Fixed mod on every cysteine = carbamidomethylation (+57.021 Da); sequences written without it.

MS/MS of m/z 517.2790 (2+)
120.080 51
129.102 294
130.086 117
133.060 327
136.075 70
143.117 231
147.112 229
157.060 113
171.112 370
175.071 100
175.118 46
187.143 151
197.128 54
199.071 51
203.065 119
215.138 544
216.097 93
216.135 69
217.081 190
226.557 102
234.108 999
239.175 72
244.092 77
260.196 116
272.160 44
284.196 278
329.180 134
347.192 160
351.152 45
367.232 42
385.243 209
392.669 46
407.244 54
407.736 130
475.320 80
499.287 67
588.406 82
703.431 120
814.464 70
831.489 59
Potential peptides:
  SDQDLSKIK, 99%
Modified residues: none | Matched intensity: 25% | Bond coverage: 6 of 8 | Protein: Acyl carrier protein (acpP, H9UBW2) | Location: 55-63 | Protein's organism: Fervidobacterium pennivorans | Specificity: one end was not made by the enzyme
Interpreted peaks: 129.102: y1-H2O; 130.086: y1-NH3; 147.112: y1; 175.071: a2; 203.065: b2; 260.196: y2; 407.244: y7-H2O++; 407.736: y7-NH3++; 475.320: y4; 588.406: y5; 703.431: y6; 814.464: y7-NH3; 831.489: y7

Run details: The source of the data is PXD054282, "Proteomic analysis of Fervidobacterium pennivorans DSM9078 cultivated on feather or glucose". Sample: Fervidobacterium pennivorans DSM 9078. Recorded for this sample: strain: DSM 9078; genome: CP003260. Digestion: trypsin. The data come from Orbitrap Exploris 480.